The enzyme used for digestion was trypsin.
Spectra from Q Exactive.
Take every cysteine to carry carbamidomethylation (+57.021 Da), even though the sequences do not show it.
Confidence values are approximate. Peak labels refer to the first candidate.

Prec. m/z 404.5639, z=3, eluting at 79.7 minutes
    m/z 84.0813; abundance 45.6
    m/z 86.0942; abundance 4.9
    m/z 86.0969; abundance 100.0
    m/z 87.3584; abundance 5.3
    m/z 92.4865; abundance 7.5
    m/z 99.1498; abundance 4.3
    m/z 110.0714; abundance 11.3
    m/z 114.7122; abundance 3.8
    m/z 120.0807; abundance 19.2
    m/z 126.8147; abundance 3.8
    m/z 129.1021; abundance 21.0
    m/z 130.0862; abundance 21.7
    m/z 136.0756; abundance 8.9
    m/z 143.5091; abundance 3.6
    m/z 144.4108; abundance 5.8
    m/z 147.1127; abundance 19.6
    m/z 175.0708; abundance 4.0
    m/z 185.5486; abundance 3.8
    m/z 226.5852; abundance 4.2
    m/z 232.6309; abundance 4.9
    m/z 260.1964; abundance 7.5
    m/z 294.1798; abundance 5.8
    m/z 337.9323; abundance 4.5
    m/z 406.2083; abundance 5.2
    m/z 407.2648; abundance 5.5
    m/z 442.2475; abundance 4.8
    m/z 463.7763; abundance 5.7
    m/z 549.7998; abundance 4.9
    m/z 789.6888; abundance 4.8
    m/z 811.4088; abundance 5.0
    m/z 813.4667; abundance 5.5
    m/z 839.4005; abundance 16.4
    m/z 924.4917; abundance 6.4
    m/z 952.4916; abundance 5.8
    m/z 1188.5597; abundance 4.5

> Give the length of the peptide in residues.
10 residues in total.

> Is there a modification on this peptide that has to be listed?
No reportable modification.

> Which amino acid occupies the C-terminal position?
Lysine [K].

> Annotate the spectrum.
147.1127 (y1 +K) | 260.1964 (y2 +I) | 407.2648 (y3 +F) | 813.4667 (y6 +YRS) | 463.7763 (y7(2+) +L) | 549.7998 (y9(2+) +GD) | 952.4916 (b8) | 129.1021 (y1-H2O) | 130.0862 (y1-NH3) | 924.4917 (a8) | 84.0813 (imm. K-NH3) | 86.0969 (imm. L/I) | 120.0807 (imm. F) | 136.0756 (imm. Y)

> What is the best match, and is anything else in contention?
LGDLYRSFIK (99%)

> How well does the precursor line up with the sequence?
The mass error is -0.9 ppm, as the calculated m/z is 404.5643.

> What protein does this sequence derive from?
Beta-enolase (ENO3, A0A671TZ14), residues 183 to 192.

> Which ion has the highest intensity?
mz=86.0969; ion=imm. L/I; description=the immonium ion of leucine or isoleucine